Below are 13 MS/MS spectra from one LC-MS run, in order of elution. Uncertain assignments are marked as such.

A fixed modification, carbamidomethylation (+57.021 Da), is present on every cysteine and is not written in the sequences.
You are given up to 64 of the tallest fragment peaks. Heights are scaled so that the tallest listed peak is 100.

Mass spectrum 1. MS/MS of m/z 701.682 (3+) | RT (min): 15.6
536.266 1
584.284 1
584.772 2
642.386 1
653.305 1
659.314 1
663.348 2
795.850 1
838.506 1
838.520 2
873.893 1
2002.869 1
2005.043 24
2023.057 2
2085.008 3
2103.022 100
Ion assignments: 584.28 is b(10)-H3PO4++, 642.39 is y(5), 795.85 is b(13)++, 838.52 is y(7), 873.89 is b(14)++, 2103.02 is p
Shortlist:
* RPNKQEESES(ph)PVERPLK: 70%
* RPNKQEES(ph)ESPVERPLK: 20%
The fragments leave the site open.
Species: Homo sapiens; Precursor neutral mass: 2102.024 Da

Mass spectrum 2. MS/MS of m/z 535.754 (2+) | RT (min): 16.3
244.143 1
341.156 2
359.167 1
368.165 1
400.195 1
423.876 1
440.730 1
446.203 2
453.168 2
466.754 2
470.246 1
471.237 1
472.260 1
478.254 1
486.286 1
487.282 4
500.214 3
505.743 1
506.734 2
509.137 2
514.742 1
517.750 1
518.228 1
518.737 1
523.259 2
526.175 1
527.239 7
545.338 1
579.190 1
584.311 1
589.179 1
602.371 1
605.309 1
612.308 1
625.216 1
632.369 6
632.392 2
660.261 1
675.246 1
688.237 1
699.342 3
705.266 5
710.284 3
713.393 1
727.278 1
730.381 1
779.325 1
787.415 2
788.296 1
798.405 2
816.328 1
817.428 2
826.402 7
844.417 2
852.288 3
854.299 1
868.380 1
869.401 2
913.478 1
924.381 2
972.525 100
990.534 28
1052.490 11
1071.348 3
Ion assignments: 341.16 is b(3)-H3PO4, 509.14 is b(4)-NH3, 526.18 is b(4), 527.24 is p-NH3++, 545.34 is y(5), 579.19 is b(5)-H2O, 612.31 is b(6)-H3PO4, 632.37 is y(6), 699.34 is b(7)-H3PO4, 710.28 is b(6), 730.38 is y(7)-NH3, 798.41 is b(8)-H3PO4
Shortlist:
* RS(ph)DSAISVR: 65%
* RSDS(ph)AISVR: 20%
The fragments leave the site open.
Species: Homo sapiens; Precursor neutral mass: 1069.493 Da

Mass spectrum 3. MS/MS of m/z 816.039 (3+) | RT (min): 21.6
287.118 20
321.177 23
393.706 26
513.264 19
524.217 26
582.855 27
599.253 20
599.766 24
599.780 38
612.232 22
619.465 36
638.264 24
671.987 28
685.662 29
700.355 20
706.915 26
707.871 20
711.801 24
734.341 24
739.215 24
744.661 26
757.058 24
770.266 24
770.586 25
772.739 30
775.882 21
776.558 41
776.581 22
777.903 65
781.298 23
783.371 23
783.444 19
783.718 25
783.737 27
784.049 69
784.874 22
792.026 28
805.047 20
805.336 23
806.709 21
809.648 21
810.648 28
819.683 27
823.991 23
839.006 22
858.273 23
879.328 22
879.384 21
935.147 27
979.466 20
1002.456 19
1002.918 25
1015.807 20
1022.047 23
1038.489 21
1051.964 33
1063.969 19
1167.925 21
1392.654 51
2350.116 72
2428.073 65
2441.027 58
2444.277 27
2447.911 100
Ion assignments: 321.18 is y(3), 711.80 is b(12)++, 744.66 is y(19)+++, 783.37 is p-H3PO4+++, 1051.96 is y(18)++
Shortlist:
* ITEVSCKS(ph)PQPDPVKT(ph)PTSSK: 25%
* ITEVS(ph)CKSPQPDPVKT(ph)PTSSK: 10%
* ITEVSCKS(ph)PQPDPVKTPT(ph)SSK: 5%
* ITEVSCKSPQPDPVKT(ph)PT(ph)SSK: 5%
* other: 55%
The fragments leave the site open.
Precursor neutral mass: 2445.095 Da

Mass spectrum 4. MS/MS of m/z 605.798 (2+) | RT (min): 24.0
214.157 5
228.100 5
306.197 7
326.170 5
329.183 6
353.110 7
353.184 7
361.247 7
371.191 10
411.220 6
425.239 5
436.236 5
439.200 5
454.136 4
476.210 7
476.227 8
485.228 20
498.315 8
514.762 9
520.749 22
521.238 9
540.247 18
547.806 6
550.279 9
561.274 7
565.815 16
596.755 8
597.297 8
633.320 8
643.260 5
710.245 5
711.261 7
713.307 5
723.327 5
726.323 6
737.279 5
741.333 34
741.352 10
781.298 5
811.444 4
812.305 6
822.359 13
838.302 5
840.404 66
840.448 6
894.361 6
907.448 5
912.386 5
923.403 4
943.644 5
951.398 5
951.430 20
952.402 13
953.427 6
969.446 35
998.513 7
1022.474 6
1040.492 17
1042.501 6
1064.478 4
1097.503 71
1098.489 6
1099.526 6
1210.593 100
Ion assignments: 214.16 is a(3), 353.18 is b(4)-H2O, 361.25 is y(3), 371.19 is b(4), 476.21 is b(8)++, 476.23 is y(7)-H2O++, 485.23 is y(7)++, 520.75 is y(8)++, 540.25 is y(9)-H2O++, 723.33 is y(5)-H2O, 741.33 is y(5), 840.40 is y(6), 923.40 is a(8), 951.40 is b(8), 951.43 is y(7)-H2O, 952.40 is y(7)-NH3, 969.45 is y(7), 1022.47 is y(8)-H2O, 1040.49 is y(8), 1064.48 is b(9), 1097.50 is y(9), 1210.59 is p
Shortlist:
* LGAEVY(ph)HTLK: 99%
Species: Homo sapiens; Precursor neutral mass: 1209.581 Da

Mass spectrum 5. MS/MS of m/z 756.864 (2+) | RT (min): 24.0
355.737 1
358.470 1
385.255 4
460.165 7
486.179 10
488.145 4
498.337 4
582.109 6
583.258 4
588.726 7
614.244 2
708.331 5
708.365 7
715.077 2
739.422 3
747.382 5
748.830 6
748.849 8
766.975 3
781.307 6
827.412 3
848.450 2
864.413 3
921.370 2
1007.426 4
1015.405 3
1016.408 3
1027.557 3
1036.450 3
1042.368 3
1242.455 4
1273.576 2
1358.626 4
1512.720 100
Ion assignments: 385.26 is y(3), 486.18 is b(3), 498.34 is y(4), 614.24 is b(4), 1015.41 is b(8), 1016.41 is b(8) M+1, 1027.56 is y(9)
Shortlist:
* KNY(ph)QSQADIPIR: 90%
Species: Homo sapiens; Precursor neutral mass: 1511.713 Da

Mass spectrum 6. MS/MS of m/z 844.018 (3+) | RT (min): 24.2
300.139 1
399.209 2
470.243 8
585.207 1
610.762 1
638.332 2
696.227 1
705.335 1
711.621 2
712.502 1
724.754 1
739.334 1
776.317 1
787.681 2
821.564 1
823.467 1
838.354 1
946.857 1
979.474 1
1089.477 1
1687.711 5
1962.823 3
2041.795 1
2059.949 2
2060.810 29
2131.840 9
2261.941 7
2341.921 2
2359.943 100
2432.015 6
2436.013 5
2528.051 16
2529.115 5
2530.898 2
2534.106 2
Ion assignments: 300.14 is internal-PMA, 399.21 is b(4), 470.24 is b(5), 638.33 is b(7), 838.35 is p-NH3+++, 946.86 is y(17)++, 1962.82 is y(19)-H3PO4, 2060.81 is y(19), 2131.84 is y(20), 2261.94 is y(22)-H3PO4, 2341.92 is y(22)-H2O, 2359.94 is y(22)
Shortlist:
* AVPMAPAPAS(ph)PGSSNDSSARS(ph)QER: 10%
* AVPMAPAPAS(ph)PGSSNDSS(ph)ARSQER: 5%
* AVPMAPAPAS(ph)PGSSNDS(ph)SARSQER: 5%
* AVPMAPAPAS(ph)PGSS(ph)NDSSARSQER: 5%
* other: 75%
The fragments leave the site open.
Precursor neutral mass: 2529.032 Da

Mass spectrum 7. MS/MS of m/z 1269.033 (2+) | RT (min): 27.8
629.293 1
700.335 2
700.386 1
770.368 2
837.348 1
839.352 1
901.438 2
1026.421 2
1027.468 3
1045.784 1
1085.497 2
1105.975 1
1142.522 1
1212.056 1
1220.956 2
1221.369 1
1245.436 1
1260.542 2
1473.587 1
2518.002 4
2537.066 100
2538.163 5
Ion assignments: 770.37 is b(8), 837.35 is y(7), 1026.42 is y(20)++, 1027.47 is b(10), 1473.59 is b(15), 2537.07 is p
Shortlist:
* NLEEAAAAEQGGGCDQVDSS(ph)PVPR: 50%
* NLEEAAAAEQGGGCDQVDS(ph)SPVPR: 10%
* other: 40%
The fragments leave the site open.
Precursor neutral mass: 2536.051 Da

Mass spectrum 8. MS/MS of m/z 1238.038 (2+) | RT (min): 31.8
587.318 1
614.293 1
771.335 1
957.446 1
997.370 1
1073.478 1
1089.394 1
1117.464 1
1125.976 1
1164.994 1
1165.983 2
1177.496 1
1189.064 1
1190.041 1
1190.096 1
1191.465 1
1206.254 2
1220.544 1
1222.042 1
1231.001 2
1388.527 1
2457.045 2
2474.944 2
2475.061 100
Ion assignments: 614.29 is b(6), 771.34 is b(8)-NH3, 957.45 is b(10)-NH3, 1189.06 is p-H3PO4++, 1388.53 is y(11), 2475.06 is p
Shortlist:
* NINQGSSSSVIES(ph)DEECAEIVK: 55%
* other: 45%
Precursor neutral mass: 2474.061 Da

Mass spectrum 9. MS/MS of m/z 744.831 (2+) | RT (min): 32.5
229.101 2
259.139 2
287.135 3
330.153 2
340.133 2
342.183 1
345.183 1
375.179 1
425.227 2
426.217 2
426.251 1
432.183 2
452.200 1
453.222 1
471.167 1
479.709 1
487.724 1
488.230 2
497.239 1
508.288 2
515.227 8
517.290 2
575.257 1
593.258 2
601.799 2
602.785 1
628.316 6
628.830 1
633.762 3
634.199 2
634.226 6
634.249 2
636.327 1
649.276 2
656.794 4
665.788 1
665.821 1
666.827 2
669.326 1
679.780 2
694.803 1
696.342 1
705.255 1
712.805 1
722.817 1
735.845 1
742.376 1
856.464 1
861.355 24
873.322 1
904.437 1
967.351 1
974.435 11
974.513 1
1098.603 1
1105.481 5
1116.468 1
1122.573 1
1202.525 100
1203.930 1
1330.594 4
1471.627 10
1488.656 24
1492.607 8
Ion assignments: 229.10 is internal-PM, 259.14 is a(3), 287.14 is b(3), 342.18 is internal-PMI, 471.17 is internal-NLY(ph), 487.72 is y(7)++, 515.23 is b(5), 593.26 is y(9)-NH3++, 628.32 is b(6), 634.23 is y(4), 656.79 is y(10)-H2O++, 861.36 is y(6), 974.44 is y(7), 1105.48 is y(8), 1202.53 is y(9), 1330.59 is y(10), 1488.66 is p
Shortlist:
* TGQPMINLY(ph)TDR: 98%
Species: Homo sapiens; Precursor neutral mass: 1487.647 Da

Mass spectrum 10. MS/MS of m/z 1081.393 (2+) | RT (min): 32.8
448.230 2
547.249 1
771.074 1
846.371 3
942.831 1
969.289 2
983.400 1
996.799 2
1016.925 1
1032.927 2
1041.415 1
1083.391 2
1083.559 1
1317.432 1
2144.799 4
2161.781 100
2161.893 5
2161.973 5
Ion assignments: 942.83 is b(15)++, 1317.43 is b(11), 2161.78 is p
Shortlist:
* AMMSQSGHEY(ph)DPINY(ph)MK: 40%
* AMMS(ph)QSGHEYDPINY(ph)MK: 5%
* AMMSQS(ph)GHEYDPINY(ph)MK: 5%
* other: 50%
The fragments leave the site open.
Precursor neutral mass: 2160.771 Da

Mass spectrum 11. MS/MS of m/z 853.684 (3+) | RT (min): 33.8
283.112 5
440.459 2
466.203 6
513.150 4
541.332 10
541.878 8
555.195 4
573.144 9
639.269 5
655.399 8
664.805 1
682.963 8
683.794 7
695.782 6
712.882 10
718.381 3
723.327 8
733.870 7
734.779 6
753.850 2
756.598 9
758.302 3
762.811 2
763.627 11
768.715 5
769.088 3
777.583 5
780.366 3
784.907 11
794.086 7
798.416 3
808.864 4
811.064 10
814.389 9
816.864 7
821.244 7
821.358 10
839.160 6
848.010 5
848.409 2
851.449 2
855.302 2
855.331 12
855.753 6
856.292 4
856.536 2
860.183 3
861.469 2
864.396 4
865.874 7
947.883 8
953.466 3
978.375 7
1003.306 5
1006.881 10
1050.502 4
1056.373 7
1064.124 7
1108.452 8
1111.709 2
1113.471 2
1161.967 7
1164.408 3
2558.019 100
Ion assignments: 466.20 is b(4), 848.01 is p-NH3+++, 947.88 is y(16)++, 978.38 is b(16)++, 1006.88 is b(17)++, 1050.50 is y(10), 1161.97 is y(20)++
Shortlist:
* VHNDAQSFDY(ph)DHDAFLGAEEAK: 90%
Species: Homo sapiens; Precursor neutral mass: 2558.030 Da

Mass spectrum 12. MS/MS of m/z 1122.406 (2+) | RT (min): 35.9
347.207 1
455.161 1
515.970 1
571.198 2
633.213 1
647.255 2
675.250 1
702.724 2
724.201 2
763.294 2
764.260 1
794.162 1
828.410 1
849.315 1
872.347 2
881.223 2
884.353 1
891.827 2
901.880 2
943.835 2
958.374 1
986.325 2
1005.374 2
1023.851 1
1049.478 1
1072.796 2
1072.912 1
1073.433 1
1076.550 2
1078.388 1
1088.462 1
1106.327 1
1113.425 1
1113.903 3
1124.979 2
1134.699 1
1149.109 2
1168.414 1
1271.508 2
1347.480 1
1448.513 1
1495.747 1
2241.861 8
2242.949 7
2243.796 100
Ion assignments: 347.21 is y(3), 455.16 is b(4), 647.26 is y(5), 849.32 is y(7), 1005.37 is y(17)++, 1073.43 is p-H3PO4++, 1113.90 is p-NH3++, 1168.41 is y(10), 2243.80 is p
Shortlist:
* SM(ox)GYDDLDYGMMSDY(ph)GTAR: 70%
* SM(ox)GYDDLDYGMMS(ph)DYGTAR: 5%
* SM(ox)GYDDLDYGMMSDYGT(ph)AR: 5%
* other: 20%
The fragments leave the site open.
Species: Homo sapiens; Precursor neutral mass: 2242.797 Da

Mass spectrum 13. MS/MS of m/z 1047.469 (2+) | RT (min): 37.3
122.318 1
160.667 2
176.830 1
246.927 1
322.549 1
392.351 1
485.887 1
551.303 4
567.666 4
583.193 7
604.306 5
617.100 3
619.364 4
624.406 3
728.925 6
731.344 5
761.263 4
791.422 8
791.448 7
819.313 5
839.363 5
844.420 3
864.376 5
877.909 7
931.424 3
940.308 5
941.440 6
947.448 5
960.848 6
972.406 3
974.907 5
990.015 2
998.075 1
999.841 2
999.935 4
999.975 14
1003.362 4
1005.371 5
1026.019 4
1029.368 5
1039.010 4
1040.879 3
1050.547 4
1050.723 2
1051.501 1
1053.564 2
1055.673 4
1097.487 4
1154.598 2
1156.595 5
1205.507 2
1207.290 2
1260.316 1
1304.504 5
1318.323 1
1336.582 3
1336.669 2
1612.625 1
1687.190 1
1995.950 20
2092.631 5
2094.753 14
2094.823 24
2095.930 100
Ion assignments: 583.19 is b(5), 791.42 is y(7), 940.31 is b(9), 1050.55 is y(9)-NH3, 1154.60 is y(10), 1205.51 is b(12)-H3PO4
Shortlist:
* S(ph)DRGSGQGDSLYPVGYLDK: 55%
* other: 45%
Precursor neutral mass: 2092.923 Da

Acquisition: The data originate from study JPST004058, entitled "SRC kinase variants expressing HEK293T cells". Biological source: Homo sapiens. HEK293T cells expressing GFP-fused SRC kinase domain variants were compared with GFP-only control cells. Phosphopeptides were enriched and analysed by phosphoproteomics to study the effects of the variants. The protease here was trypsin.